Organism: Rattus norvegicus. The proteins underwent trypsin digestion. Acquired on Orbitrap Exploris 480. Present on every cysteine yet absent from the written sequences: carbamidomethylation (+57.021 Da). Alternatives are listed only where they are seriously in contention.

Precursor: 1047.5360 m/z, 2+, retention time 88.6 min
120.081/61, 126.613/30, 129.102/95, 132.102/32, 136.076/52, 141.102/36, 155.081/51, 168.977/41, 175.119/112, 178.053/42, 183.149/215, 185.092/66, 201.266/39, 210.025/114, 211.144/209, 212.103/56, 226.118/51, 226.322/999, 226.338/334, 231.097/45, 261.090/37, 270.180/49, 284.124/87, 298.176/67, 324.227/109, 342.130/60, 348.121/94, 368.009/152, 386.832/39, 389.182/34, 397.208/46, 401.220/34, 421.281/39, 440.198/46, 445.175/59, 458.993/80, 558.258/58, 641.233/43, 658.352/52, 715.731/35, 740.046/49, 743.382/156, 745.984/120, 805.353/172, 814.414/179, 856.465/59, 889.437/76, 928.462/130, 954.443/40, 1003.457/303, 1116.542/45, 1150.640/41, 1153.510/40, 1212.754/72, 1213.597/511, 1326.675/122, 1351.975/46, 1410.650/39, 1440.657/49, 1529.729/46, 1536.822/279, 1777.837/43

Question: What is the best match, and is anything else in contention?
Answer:
1) MESPIPILPLPTPDSETEK, probability 0.99

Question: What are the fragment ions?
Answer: y7 = 805.353, y9 = 1003.457, y10 = 1116.542, y11 = 1213.597, y12 = 1326.675, y14 = 1536.822, b2 = 261.090, b3 = 348.121, b4 = 445.175, b5 = 558.258, y1-H2O = 129.102, int(SPI) = 298.176, int(IPI) = 324.227, int(PIPI) = 421.281

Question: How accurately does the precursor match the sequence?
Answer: The theoretical m/z is 1047.5374, which gives an error of -1.3 ppm.

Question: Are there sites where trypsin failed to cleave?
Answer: Count: 0.

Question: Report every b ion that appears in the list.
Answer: b2, b3, b4 and b5.